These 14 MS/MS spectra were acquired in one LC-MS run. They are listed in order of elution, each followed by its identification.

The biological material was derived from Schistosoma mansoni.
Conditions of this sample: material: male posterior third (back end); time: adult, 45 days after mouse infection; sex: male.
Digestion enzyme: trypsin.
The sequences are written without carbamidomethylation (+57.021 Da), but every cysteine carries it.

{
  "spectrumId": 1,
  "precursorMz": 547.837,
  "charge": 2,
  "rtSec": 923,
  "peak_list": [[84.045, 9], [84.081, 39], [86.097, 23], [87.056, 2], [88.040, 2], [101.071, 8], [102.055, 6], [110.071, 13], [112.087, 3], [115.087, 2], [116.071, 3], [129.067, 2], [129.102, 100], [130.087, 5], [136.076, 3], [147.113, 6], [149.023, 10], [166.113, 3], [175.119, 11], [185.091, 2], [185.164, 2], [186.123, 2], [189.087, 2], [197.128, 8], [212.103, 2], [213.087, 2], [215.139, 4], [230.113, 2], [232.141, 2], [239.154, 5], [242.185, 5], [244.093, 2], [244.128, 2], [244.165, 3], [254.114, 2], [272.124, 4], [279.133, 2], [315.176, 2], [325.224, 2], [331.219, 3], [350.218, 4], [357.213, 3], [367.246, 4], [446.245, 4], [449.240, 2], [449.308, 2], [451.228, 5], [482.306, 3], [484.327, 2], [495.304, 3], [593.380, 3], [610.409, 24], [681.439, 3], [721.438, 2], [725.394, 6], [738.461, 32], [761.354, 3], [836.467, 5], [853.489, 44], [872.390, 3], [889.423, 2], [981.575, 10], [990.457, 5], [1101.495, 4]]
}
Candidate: LKDGAPLRPK (high, 99%)
Marked peaks: 84.081 imm. K-NH3; 86.097 imm. L/I; 88.040 imm. D; 112.087 imm. R-NH3; 129.102 y1-H2O; 130.087 y1-NH3; 147.113 y1; 242.185 b2; 244.093 DGA internal; 244.165 y2; 357.213 b3; 367.246 PLR internal; 593.380 y5-NH3; 610.409 y5; 681.439 y6; 721.438 y7-NH3; 738.461 y7; 836.467 y8-NH3; 853.489 y8; 981.575 y9

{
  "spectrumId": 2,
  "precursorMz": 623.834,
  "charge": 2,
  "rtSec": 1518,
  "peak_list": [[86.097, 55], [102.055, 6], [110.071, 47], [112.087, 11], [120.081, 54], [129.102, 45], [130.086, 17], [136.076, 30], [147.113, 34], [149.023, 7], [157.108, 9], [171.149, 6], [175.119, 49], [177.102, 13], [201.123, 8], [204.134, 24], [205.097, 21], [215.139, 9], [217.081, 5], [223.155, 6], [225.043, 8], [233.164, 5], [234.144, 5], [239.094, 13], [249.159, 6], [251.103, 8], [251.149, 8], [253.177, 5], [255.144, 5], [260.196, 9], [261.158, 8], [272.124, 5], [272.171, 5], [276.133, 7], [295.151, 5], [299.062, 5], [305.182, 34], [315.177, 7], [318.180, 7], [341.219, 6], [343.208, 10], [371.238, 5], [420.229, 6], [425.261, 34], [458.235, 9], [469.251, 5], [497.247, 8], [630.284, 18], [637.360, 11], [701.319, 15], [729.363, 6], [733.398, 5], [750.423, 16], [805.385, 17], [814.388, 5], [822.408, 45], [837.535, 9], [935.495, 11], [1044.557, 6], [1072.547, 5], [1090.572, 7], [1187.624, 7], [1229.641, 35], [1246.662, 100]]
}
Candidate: RPNEPLDLHR (high, 99%)
Marked peaks: 86.097 imm. L/I; 102.055 imm. E; 110.071 imm. H; 112.087 imm. R-NH3; 157.108 y1-H2O; 175.119 y1; 295.151 y2-NH3; 318.180 y5-H2O 2+; 425.261 y3; 469.251 a4; 497.247 b4; 733.398 y6-NH3; 750.423 y6; 805.385 b7-NH3; 822.408 b7; 935.495 b8; 1044.557 a9; 1072.547 b9; 1090.572 y9; 1246.662 precursor

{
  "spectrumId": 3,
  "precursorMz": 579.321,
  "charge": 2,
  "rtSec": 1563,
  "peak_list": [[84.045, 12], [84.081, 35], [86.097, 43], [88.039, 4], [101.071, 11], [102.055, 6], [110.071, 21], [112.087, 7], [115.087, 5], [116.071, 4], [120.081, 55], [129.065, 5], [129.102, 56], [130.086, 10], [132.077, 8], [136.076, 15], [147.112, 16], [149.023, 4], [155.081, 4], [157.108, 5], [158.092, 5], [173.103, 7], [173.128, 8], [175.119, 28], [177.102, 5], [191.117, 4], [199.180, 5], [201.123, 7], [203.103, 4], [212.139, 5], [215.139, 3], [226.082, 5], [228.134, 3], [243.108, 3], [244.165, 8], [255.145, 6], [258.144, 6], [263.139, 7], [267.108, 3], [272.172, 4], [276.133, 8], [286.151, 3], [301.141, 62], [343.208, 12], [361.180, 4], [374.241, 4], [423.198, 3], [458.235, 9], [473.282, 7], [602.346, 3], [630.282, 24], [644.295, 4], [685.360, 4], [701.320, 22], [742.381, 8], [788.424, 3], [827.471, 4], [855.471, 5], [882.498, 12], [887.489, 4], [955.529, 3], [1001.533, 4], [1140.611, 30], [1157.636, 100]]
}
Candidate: RNVSVEGLQR (fairly high, 90%)
Marked peaks: 84.045 imm. E-H2O; 86.097 imm. L/I; 101.071 imm. Q; 102.055 imm. E; 112.087 imm. R-NH3; 157.108 y1-H2O; 158.092 y1-NH3; 175.119 y1; 286.151 y2-NH3; 473.282 y4; 685.360 b6; 742.381 b7; 788.424 y7; 827.471 a8; 855.471 b8; 887.489 y8; 1001.533 y9; 1157.636 precursor

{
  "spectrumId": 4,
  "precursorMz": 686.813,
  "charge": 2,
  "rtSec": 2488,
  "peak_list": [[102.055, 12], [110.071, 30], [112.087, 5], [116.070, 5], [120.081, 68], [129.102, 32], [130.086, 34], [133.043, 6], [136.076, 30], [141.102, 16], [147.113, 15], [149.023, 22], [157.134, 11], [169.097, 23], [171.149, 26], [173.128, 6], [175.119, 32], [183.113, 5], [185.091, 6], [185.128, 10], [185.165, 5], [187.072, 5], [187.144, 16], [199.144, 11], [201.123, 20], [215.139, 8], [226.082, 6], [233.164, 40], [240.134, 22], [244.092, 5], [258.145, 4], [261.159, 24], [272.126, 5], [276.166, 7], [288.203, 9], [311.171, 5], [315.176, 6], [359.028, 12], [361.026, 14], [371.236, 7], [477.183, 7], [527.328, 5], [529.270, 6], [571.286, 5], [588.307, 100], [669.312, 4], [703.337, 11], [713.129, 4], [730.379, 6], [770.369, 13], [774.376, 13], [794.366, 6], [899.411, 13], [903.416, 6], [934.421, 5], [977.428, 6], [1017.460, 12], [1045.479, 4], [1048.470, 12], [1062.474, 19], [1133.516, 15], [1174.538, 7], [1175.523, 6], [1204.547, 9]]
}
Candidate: FLASCSADM(ox)QVK (fairly high, 90%)
Marked peaks: 120.081 imm. F; 129.102 y1-H2O; 130.086 y1-NH3; 133.043 imm. C(cam); 147.113 y1; 233.164 a2; 261.159 b2; 794.366 y7; 1048.470 y10-CH4SO

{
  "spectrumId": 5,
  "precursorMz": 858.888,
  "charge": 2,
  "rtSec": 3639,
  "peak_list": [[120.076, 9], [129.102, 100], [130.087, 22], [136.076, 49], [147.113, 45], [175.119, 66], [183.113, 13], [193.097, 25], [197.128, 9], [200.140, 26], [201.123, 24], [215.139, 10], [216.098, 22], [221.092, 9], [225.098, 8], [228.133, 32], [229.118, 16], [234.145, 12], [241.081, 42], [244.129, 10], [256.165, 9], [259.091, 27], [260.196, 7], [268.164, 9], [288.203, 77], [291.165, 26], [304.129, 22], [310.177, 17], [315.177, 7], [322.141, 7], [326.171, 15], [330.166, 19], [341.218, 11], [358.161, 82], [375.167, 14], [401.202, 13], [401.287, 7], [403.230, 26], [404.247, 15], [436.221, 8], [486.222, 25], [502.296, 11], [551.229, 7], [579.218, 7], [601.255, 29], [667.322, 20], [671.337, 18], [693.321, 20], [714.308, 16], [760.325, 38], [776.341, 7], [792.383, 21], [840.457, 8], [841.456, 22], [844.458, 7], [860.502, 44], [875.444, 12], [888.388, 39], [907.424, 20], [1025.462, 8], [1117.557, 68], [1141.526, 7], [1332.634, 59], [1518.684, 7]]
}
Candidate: GYTAAIDHPSCAYYK (fairly high, 90%)
Marked peaks: 129.102 y1-H2O; 130.087 y1-NH3; 136.076 imm. Y; 147.113 y1; 193.097 a2; 221.092 b2; 304.129 b3-H2O; 310.177 y2; 322.141 b3; 375.167 b4-H2O; 888.388 y7; 1025.462 y8

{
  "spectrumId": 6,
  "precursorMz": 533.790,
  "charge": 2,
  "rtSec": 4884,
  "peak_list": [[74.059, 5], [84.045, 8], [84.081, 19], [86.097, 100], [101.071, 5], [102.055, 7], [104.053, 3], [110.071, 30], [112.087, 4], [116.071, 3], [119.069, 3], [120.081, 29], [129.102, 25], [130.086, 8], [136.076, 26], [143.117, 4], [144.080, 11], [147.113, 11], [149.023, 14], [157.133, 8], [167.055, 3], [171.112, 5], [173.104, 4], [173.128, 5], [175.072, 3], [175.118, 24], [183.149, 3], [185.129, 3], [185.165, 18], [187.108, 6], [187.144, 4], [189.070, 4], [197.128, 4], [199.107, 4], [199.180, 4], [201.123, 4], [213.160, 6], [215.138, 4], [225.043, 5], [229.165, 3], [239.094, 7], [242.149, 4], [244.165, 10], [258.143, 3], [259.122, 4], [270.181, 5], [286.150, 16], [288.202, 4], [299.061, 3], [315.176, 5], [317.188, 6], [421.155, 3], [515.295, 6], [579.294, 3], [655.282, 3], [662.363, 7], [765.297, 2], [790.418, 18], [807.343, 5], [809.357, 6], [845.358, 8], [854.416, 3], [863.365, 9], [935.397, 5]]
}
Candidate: VLGAFGLSM(ox)R (fairly high, 90%)
Marked peaks: 86.097 imm. L/I; 104.053 imm. M; 112.087 imm. R-NH3; 120.081 imm. F; 175.118 y1; 185.165 a2; 213.160 b2; 242.149 LGA internal; 258.143 GLS internal; 270.181 b3; 515.295 y5-CH4SO; 579.294 y5; 662.363 y6-CH4SO; 790.418 y8-CH4SO; 854.416 y8

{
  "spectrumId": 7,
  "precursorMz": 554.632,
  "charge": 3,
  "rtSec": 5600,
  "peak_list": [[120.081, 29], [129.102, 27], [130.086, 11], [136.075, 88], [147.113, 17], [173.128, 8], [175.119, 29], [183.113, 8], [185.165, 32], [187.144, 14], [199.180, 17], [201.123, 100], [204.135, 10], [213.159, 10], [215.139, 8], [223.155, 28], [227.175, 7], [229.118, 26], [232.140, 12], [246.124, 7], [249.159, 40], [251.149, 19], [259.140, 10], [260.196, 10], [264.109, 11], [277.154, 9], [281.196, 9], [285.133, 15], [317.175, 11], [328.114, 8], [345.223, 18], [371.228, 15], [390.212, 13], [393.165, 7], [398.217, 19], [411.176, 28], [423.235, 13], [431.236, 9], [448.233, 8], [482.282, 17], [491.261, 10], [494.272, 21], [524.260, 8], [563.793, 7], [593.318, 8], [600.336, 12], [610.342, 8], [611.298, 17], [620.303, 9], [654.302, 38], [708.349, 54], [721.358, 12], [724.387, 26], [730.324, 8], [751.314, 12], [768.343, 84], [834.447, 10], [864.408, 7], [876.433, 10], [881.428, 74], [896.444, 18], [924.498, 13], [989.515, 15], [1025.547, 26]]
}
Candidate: SWHIITSINQHLGR (high, 99%)
Marked peaks: 175.119 y1; 232.140 y2; 246.124 a2; 345.223 y3; 393.165 b3-H2O; 411.176 b3; 482.282 y4; 524.260 b4; 593.318 y5-NH3; 610.342 y5; 724.387 y6; 924.498 y8; 1025.547 y9

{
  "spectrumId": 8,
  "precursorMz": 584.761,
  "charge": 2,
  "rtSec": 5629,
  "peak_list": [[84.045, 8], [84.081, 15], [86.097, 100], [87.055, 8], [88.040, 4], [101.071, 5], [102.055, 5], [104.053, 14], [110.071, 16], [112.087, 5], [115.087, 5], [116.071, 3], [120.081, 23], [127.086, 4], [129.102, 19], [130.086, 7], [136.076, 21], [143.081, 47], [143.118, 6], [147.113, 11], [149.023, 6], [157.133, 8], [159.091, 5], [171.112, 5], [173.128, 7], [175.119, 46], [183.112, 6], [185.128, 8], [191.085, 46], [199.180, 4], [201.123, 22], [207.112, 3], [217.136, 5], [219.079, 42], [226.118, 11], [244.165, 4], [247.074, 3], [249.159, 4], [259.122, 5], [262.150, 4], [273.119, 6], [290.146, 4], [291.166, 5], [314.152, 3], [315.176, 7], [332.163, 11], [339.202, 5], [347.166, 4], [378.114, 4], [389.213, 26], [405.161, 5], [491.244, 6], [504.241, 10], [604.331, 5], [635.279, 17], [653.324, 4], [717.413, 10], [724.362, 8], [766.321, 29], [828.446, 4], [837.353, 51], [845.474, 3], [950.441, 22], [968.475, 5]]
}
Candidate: SMIAMMDVDR (high, 99%)
Marked peaks: 86.097 imm. L/I; 88.040 imm. D; 104.053 imm. M; 112.087 imm. R-NH3; 157.133 IA-CO internal; 175.119 y1; 185.128 IA internal; 191.085 a2; 219.079 b2; 247.074 MD internal; 273.119 y2-NH3; 290.146 y2; 314.152 b3-H2O; 332.163 b3; 378.114 MMD internal; 389.213 y3; 504.241 y4; 635.279 y5; 766.321 y6; 837.353 y7; 950.441 y8

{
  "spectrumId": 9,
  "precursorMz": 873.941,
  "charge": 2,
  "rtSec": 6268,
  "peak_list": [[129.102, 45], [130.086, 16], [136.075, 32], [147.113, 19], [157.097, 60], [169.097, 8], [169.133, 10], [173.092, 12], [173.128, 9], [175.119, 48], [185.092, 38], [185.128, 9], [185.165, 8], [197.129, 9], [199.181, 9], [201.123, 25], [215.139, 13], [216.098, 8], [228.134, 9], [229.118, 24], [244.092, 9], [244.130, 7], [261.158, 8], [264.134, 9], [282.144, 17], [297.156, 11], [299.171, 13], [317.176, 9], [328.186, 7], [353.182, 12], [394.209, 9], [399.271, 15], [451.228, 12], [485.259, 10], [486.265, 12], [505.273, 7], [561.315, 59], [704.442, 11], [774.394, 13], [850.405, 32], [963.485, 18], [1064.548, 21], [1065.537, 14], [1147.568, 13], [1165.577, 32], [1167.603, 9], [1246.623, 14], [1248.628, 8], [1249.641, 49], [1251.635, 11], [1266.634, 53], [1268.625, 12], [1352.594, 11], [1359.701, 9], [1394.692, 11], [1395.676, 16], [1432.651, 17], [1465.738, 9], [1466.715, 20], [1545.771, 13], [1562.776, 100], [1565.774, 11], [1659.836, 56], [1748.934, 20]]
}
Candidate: SPPAQTTTLSSDWLSR (fairly high, 90%)
Marked peaks: 157.097 a2; 169.097 PA internal; 173.128 LS-CO internal; 175.119 y1; 185.092 b2; 197.129 TL-H2O internal; 201.123 LS internal; 215.139 TL internal; 264.134 b3-H2O; 282.144 b3; 297.156 PAQ internal; 353.182 b4; 394.209 PPAQ internal; 561.315 y4; 850.405 y7; 963.485 y8; 1064.548 y9; 1147.568 y10-H2O; 1165.577 y10; 1248.628 y11-H2O; 1266.634 y11; 1394.692 y12; 1465.738 y13; 1562.776 y14; 1659.836 y15

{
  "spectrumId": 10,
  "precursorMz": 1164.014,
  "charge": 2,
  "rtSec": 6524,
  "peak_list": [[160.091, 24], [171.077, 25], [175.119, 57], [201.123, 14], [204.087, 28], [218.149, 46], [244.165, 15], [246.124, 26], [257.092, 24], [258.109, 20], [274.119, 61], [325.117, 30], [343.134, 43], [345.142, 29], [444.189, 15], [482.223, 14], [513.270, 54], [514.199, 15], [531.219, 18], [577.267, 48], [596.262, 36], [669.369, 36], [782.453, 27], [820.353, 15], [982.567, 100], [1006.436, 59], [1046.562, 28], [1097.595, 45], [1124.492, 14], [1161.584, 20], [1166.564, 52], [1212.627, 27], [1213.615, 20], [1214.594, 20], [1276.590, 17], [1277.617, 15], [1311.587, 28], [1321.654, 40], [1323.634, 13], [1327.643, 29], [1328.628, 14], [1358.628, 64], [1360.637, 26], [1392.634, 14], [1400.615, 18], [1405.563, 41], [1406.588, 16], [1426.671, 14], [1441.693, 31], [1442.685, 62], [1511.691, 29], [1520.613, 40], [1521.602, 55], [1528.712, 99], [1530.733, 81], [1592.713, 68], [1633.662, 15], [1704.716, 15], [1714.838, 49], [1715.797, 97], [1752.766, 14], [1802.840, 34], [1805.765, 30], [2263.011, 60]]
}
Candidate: WSSTSWSNDDDSLLRPM(ox)DAK (fairly high, 90%)
Marked peaks: 201.123 y2-NH3; 218.149 y2; 246.124 a2; 274.119 b2; 343.134 b3-H2O; 444.189 b4-H2O; 531.219 b5-H2O; 577.267 y5; 669.369 y6-CH4SO; 782.453 y7-CH4SO; 982.567 y9-CH4SO; 1046.562 y9; 1097.595 y10-CH4SO; 1161.584 y10; 1327.643 y12-CH4SO; 1441.693 y13-CH4SO; 1528.712 y14-CH4SO; 1592.713 y14

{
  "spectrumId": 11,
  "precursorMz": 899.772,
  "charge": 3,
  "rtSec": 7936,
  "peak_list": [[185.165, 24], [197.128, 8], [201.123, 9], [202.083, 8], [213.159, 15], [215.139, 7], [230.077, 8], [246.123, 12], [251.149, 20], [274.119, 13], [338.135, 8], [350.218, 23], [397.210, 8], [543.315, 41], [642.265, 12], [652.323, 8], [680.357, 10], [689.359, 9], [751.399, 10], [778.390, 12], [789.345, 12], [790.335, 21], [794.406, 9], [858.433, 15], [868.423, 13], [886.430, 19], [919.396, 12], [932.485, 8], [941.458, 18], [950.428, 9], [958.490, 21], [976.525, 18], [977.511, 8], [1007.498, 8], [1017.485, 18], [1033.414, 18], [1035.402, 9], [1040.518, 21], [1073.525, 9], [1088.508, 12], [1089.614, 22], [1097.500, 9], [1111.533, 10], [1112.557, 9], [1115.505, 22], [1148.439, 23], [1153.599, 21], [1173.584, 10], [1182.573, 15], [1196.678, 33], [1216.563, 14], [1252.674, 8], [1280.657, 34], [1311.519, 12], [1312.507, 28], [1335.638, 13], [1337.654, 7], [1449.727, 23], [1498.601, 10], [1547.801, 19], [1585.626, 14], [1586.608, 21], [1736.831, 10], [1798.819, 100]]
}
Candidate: NDPPKEAESFMAQVIVM(ox)NHPGEIK (fairly high, 90%)
Marked peaks: 202.083 a2; 230.077 b2; 543.315 y5; 794.406 y7; 941.458 y8; 950.428 b9-H2O; 976.525 y9-CH4SO; 1040.518 y9; 1073.525 y19 2+; 1089.614 y10-CH4SO; 1097.500 b10-H2O; 1115.505 b10; 1153.599 y10; 1252.674 y11

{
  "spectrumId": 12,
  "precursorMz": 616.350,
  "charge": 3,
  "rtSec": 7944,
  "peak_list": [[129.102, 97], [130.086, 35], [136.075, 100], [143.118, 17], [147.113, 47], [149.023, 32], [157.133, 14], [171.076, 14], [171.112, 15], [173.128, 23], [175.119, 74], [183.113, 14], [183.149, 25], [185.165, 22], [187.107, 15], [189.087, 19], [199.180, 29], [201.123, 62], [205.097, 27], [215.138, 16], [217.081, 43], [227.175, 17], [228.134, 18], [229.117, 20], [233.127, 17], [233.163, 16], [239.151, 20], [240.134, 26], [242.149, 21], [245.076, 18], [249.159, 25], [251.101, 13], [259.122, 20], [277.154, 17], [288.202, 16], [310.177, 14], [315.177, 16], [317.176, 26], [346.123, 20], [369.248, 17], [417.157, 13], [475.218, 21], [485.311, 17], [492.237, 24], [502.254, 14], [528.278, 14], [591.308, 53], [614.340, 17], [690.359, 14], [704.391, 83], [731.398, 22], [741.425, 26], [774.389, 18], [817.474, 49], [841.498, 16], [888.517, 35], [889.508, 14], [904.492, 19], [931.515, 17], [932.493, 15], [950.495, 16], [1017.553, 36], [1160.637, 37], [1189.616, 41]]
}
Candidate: FGLLQKPLDSQNFLVK (fairly high, 90%)
Marked peaks: 129.102 y1-H2O; 130.086 y1-NH3; 147.113 y1; 205.097 b2; 614.340 b11 2+; 932.493 y8-H2O; 950.495 y8; 1160.637 y10

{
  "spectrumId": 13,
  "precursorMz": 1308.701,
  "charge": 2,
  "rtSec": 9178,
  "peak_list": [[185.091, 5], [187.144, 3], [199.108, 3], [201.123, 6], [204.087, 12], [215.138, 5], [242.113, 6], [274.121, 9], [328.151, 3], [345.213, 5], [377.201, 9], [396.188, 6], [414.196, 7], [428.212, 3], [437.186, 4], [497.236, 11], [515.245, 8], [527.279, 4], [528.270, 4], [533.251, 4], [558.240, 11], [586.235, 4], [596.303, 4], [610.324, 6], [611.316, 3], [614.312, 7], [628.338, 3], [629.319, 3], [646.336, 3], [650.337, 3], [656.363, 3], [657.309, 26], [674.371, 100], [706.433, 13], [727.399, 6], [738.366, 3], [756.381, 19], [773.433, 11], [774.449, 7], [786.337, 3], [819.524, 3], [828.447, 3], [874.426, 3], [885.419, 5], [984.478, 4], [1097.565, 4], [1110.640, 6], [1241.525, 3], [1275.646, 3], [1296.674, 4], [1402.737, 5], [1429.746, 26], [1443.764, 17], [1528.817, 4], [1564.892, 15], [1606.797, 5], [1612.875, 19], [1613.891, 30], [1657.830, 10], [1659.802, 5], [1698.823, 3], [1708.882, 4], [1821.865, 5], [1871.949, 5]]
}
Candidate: TISSGSIVTIEVPETTEVVPTVTEK (fairly high, 90%)
Marked peaks: 187.144 a2; 199.108 PT internal; 201.123 IS internal; 215.138 b2; 328.151 PET internal; 377.201 y3; 428.212 b5-H2O; 515.245 b6-H2O; 533.251 b6; 558.240 PETTE internal; 628.338 b7-H2O; 646.336 b7; 656.363 y6-H2O; 657.309 PETTEV internal; 674.371 y6; 727.399 b8-H2O; 756.381 y14-NH3 2+; 773.433 y7; 828.447 b9-H2O; 1429.746 y13; 1528.817 y14; 1657.830 y15; 1871.949 y17

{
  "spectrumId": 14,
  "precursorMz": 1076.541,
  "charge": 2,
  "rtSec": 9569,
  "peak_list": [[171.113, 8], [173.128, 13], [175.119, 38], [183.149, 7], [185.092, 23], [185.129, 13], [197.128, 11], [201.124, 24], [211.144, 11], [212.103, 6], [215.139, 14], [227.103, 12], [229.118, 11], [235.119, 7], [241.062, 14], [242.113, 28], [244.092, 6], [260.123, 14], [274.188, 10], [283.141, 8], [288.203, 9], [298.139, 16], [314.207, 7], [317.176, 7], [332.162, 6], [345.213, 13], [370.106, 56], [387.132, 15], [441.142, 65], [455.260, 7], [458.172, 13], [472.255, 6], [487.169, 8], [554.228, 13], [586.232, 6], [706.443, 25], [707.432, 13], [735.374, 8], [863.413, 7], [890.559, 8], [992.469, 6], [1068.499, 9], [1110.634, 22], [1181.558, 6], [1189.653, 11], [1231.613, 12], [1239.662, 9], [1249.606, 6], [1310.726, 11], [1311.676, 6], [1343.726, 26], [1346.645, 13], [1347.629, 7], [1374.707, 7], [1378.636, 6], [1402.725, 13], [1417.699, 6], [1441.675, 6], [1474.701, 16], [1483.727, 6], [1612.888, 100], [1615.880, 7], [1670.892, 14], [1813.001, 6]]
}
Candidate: SLLAAGNFESAVEQCVSLEK (fairly high, 90%)
Marked peaks: 173.128 a2; 201.124 b2; 314.207 b3; 735.374 y6; 863.413 y7; 992.469 y8; 1231.613 y11-H2O; 1249.606 y11; 1378.636 y12; 1417.699 b14